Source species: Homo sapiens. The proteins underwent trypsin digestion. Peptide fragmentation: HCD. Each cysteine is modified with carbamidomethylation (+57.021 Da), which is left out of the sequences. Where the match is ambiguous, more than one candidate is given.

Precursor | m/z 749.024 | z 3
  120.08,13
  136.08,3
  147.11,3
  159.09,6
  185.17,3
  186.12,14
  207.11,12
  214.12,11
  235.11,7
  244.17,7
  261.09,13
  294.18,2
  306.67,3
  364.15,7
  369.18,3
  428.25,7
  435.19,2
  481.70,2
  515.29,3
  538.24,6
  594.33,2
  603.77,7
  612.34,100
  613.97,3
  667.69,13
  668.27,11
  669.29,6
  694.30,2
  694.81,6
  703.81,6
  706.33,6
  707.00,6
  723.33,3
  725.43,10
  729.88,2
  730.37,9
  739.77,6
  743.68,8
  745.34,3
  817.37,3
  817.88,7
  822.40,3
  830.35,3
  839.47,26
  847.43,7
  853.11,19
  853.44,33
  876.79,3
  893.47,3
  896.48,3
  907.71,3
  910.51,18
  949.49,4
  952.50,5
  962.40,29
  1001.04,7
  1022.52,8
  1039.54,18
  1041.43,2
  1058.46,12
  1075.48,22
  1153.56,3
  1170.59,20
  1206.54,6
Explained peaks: {"147.11": "y1 +K", "244.17": "y2 +P", "428.25": "y4 +PS", "515.29": "y5 +S", "612.34": "y6 +P", "306.67": "y6^2", "725.43": "y7 +L", "839.47": "y8 +N", "910.51": "y9 +A", "1039.54": "y10 +E", "1170.59": "y11 +M", "214.12": "b2 +NV", "962.40": "b9", "1075.48": "b10 +I", "1206.54": "b11 +M", "594.33": "y6-18", "893.47": "y9-17", "1022.52": "y10-17", "1153.56": "y11-17", "830.35": "b8-17", "1058.46": "b10-17", "186.12": "a2", "207.11": "int. SF-28", "235.11": "int. SF", "261.09": "int. ME", "369.18": "int. PSPS", "120.08": "imm F"}
Best hit: NVGNNSFNDIMEANLPSPSPK (confidence 0.99)
Molecular formula: C95H149N27O34S | Matched intensity: 62% | Backbone bonds with an ion: 12 of 20 | Protein: Arf-GAP with SH3 domain, ANK repeat and PH domain-containing protein 1 (ASAP1, Q9ULH1) | Residues: 509-529 | Organism: Homo sapiens | Precursor neutral mass: 2244.050 Da | Residues whose order the peaks leave open: N1-V2, G3-D9, P18-S19